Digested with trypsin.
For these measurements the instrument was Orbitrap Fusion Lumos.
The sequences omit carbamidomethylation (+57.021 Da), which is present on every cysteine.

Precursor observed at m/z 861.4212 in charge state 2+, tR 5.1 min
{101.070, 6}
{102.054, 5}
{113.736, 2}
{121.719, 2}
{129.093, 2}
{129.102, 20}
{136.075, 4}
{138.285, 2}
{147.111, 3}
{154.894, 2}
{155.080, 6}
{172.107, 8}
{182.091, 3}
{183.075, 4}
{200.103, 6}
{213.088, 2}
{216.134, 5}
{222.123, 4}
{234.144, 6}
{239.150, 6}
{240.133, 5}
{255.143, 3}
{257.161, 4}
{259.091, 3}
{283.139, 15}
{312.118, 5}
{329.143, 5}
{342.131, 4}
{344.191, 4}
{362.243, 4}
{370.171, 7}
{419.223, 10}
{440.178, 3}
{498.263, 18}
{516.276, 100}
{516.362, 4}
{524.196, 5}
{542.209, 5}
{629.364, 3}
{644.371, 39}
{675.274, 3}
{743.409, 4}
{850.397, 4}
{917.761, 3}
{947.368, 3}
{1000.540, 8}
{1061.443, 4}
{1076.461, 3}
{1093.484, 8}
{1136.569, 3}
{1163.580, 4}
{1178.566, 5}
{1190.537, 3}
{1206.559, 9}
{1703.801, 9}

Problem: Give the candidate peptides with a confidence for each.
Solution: KQAEETYENIPGQSK
Probability: 0.99

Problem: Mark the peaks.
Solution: Q immonium = 101.07, E immonium = 102.05, y1-H2O = 129.10, Y immonium = 136.08, y1 = 147.11, int PG = 155.08, int QA-CO = 172.11, int QA = 200.10, y2-H2O = 216.13, y2 = 234.14, b2-H2O = 239.15, b2-NH3 = 240.13, b2 = 257.16, int EE = 259.09, int PGQ = 283.14, int QAE = 329.14, y3-H2O = 344.19, int PGQS = 370.17, y4 = 419.22, y5-H2O = 498.26, y5 = 516.28, y6 = 629.36, y7 = 743.41, b7 = 850.40, b9-NH3 = 1076.46, b9 = 1093.48, y10 = 1136.57, a10 = 1178.57, b10 = 1206.56

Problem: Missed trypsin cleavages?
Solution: 1 missed, following K1.

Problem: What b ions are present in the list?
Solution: b2, b7, b9 and b10.